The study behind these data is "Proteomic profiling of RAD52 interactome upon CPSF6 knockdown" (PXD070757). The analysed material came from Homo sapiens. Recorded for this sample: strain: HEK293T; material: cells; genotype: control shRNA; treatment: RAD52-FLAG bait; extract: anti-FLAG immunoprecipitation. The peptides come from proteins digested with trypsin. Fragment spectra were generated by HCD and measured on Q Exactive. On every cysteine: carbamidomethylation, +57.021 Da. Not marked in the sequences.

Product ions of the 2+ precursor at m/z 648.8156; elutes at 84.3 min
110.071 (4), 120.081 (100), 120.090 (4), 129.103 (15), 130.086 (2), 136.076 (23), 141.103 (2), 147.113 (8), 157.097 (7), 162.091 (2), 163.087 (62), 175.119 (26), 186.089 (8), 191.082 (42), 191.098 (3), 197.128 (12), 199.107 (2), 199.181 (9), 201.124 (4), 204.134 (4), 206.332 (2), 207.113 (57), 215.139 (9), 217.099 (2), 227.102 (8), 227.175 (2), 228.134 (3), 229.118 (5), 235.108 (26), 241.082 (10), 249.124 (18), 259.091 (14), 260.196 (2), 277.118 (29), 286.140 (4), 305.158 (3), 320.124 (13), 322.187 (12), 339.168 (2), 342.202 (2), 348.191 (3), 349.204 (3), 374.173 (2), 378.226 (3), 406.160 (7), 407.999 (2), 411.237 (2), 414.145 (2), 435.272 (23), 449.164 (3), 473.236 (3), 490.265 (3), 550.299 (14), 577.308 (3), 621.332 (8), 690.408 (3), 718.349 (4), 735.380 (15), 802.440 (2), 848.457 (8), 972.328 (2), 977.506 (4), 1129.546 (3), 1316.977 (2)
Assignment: (carb)-FEELNADLFR [high]
Elemental formula: C58H85N15O19
Calculated monoisotopic mass: 1295.6146 Da
Observed mass: 1295.617 Da
Fragment matches: immonium F (120.081), a1 (163.087), b1 (191.082), y1 (175.119), y3 (435.272), y6 (735.380), EE internal (259.091), y4 (550.299), b2 (320.124), y2 (322.187), EE-H2O internal (241.082), NA internal (186.089), y5 (621.332), y7 (848.457), DL internal (229.118), y8 (977.506), y6-NH3 (718.349), DL-CO internal (201.124), LN internal (228.134), b3 (449.164), y2-NH3 (305.158)